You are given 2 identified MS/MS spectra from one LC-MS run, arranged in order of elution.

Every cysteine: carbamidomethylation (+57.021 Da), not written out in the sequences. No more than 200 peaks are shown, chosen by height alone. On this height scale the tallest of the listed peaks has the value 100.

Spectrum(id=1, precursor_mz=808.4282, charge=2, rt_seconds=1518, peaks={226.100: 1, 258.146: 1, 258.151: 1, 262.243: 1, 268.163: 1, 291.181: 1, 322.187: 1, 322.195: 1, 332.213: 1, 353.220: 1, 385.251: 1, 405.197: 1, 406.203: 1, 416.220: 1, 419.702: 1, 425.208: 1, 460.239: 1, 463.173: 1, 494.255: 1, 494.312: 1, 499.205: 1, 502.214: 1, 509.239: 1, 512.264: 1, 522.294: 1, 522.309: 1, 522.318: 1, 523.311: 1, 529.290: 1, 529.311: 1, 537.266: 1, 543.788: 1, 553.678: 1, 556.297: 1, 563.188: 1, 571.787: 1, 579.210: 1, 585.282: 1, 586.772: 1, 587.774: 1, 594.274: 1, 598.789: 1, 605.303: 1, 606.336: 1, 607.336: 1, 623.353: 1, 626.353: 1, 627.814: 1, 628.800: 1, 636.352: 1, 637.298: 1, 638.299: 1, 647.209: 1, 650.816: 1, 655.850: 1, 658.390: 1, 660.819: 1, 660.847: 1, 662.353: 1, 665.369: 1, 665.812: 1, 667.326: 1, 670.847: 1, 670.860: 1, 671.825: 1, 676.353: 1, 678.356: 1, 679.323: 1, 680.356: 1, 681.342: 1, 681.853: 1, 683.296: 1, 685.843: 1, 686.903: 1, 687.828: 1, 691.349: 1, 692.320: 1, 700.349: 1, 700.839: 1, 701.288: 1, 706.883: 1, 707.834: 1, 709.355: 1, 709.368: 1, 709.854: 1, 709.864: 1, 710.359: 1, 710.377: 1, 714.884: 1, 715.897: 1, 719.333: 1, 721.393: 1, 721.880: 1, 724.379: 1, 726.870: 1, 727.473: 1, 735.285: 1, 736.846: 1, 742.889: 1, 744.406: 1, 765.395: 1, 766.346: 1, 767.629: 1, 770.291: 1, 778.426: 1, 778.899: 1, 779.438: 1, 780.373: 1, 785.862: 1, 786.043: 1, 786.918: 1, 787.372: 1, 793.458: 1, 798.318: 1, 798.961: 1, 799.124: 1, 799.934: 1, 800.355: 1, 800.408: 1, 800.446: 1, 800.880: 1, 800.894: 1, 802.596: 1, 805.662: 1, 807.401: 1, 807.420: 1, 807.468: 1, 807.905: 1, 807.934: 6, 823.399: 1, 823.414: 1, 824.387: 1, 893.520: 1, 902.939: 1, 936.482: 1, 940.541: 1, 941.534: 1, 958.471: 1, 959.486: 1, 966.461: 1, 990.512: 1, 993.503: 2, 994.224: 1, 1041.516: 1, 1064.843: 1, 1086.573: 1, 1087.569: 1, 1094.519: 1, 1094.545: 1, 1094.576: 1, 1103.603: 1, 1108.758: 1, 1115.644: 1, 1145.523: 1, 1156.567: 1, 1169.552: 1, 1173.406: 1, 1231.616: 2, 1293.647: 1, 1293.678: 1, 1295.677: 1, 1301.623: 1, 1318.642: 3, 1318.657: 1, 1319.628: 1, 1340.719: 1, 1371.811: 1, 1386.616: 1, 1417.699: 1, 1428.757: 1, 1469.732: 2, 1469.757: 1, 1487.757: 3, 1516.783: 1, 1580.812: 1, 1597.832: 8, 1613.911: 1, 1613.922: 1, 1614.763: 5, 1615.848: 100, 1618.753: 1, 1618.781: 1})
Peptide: VVVSHTGIFRDEEK
Reliability: probable
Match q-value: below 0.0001
Ions assigned: 258.146 -> y2-18 | 385.251 -> b4 | 405.197 -> y3 | 494.312 -> a5 | 502.214 -> y4-18 | 522.309 -> b5 | 606.336 -> b11^2 | 623.353 -> b6 | 650.816 -> y11-18^2 | 662.353 -> b7-18 | 670.860 -> b12^2 | 700.349 -> y12-18^2 | 700.839 -> y12-17^2 | 709.355 -> y12^2 | 709.854 -> y12^2 13C | 726.870 -> b13-17^2 | 793.458 -> b8 | 823.399 -> y6 | 936.482 -> y7 | 940.541 -> b9 | 993.503 -> y8 | 1094.545 -> y9 | 1231.616 -> y10 | 1301.623 -> y11-17 | 1318.642 -> y11 | 1340.719 -> b12 | 1417.699 -> y12 | 1469.732 -> b13 | 1516.783 -> y13 | 1615.848 -> precursor

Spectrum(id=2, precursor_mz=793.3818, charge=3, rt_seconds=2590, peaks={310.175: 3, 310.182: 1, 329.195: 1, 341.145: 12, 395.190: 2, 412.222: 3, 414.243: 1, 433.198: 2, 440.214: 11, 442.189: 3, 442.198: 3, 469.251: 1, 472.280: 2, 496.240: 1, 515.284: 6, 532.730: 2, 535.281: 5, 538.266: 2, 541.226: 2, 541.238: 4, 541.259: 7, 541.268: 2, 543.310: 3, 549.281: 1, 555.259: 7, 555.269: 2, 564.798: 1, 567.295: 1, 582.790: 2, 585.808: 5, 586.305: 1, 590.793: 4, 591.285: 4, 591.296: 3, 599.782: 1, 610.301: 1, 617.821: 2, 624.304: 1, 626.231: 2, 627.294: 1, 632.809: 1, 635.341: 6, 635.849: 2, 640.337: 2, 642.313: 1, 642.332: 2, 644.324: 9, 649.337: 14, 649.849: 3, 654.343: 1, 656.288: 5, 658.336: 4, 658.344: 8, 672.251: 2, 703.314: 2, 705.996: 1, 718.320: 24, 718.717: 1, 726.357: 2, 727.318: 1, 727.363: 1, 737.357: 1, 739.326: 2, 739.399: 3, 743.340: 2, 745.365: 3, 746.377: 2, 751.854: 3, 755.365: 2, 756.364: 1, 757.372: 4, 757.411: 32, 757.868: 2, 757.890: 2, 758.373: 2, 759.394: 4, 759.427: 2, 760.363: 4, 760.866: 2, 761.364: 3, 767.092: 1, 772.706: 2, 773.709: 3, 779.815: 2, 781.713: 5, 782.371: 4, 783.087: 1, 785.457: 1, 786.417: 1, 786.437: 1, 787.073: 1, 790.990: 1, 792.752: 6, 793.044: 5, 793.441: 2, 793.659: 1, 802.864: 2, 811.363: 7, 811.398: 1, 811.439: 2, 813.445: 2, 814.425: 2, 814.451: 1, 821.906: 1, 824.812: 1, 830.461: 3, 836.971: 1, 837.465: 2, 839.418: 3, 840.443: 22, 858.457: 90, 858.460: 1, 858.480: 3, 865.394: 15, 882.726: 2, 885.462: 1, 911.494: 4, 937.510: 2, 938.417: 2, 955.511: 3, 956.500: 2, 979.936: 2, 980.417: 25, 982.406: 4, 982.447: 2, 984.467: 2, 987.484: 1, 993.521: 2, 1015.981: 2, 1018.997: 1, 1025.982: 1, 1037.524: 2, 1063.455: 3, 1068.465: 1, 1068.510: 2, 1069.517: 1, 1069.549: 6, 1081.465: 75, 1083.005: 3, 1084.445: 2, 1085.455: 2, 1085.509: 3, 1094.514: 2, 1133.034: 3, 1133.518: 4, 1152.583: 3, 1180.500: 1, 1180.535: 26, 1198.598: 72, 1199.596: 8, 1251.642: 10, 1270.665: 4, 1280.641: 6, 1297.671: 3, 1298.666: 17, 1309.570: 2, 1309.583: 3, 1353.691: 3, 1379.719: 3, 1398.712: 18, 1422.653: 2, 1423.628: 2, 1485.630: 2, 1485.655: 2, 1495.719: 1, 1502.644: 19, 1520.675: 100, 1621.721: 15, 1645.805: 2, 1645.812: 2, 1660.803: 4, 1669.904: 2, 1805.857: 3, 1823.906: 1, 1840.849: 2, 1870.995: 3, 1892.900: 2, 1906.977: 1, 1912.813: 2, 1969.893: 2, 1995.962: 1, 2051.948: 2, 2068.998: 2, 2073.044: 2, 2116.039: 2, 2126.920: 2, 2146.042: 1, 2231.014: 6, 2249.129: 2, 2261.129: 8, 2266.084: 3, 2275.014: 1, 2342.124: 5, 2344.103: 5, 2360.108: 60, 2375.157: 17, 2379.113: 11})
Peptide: ITEKADVTPNEVTDFYNMYK
Reliability: secure
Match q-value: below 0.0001
Ions assigned: 310.175 -> y2 | 341.145 -> internal-PNE | 412.222 -> internal-VTPN | 433.198 -> y6^2 | 440.214 -> internal-PNEV | 469.251 -> b9-18^2 | 472.280 -> b4 | 532.730 -> y8-17^2 | 535.281 -> b10^2 | 541.238 -> y8^2 | 541.259 -> internal-PNEVT | 543.310 -> b5 | 555.259 -> y4 | 590.793 -> b11-18^2 | 591.285 -> b11-17^2 | 591.296 -> b11-18^2 13C | 640.337 -> b6-18 | 649.337 -> b12^2 | 656.288 -> internal-PNEVTD | 658.344 -> b6 | 703.314 -> y11-18^2 | 718.320 -> y5 | 739.399 -> b7-18 | 757.372 -> b14^2 | 757.411 -> b7 | 757.868 -> b14^2 13C | 758.373 -> b14^2 13C2 | 811.363 -> y13^2 | 821.906 -> b15-18^2 | 830.461 -> a8 | 840.443 -> b8-18 | 858.457 -> b8 | 865.394 -> y6 | 937.510 -> b9-18 | 955.511 -> b9 | 980.417 -> y7 | 1025.982 -> b18-18^2 | 1063.455 -> y8-18 | 1069.549 -> b10 | 1081.465 -> y8 | 1133.034 -> y19^2 | 1180.535 -> y9 | 1198.598 -> b11 | 1199.596 -> b11 13C | 1280.641 -> b12-17 | 1297.671 -> b12 | 1309.583 -> y10 | 1398.712 -> b13 | 1423.628 -> y11 | 1495.719 -> b14-18 | 1520.675 -> y12 | 1621.721 -> y13 | 1660.803 -> b15 | 1805.857 -> b16-18 | 2051.948 -> b18-17

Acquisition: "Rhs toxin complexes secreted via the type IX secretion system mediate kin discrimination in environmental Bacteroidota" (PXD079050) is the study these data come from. The sample was sourced from Chryseobacterium nematophagum. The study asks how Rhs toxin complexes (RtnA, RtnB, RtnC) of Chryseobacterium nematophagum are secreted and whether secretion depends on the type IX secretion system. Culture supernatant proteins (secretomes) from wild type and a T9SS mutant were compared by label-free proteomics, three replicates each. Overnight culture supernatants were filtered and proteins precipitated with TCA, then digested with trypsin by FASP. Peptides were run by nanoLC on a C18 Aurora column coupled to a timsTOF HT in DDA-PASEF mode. The sample: material: culture supernatant (secreted proteins); genotype: wild type; time: overnight culture; extract: TCA precipitation. Cleavage enzyme: trypsin. Spectra from timsTOF HT.